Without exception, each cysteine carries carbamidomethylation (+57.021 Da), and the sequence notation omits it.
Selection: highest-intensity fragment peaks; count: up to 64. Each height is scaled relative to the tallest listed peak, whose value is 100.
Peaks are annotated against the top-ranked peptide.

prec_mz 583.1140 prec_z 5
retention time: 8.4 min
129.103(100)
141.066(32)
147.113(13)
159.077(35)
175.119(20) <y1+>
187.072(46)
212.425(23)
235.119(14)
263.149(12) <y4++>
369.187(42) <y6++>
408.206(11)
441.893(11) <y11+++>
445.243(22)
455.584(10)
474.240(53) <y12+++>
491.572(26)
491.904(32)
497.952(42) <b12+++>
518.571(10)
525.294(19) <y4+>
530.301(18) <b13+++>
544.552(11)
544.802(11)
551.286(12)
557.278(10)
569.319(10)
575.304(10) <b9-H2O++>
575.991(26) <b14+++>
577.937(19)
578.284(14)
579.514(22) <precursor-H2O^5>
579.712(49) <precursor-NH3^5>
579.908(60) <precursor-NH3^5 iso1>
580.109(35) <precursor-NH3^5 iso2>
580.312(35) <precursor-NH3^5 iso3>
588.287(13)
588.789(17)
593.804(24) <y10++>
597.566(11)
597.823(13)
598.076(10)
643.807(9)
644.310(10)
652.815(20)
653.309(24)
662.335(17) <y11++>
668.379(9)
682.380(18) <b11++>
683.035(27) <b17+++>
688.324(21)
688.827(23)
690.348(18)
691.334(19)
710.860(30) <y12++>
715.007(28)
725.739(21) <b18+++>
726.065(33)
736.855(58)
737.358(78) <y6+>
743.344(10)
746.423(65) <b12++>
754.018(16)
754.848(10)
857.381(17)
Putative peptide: REERPENKKPVKPHSSFKPDNHVR
Match confidence: good
Modifications: none | Calculated monoisotopic mass: 2910.5325 Da | Mass error: +0.4 ppm | Explained intensity: 47% | Bond coverage: 8 of 23 | Protein match: Protein PRRC2C (PRRC2C, Q9Y520) | Protein positions: 1289-1312 | Order taken from the database: R1-V11, S15-F17, P19-D20, N21-V23

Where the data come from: Biological source: Homo sapiens. Recorded for this sample: treatment: anti-DDX4 immunoprecipitation; extract: immunoprecipitate. The digest was prepared with trypsin. Acquired on LTQ Orbitrap Elite with HCD.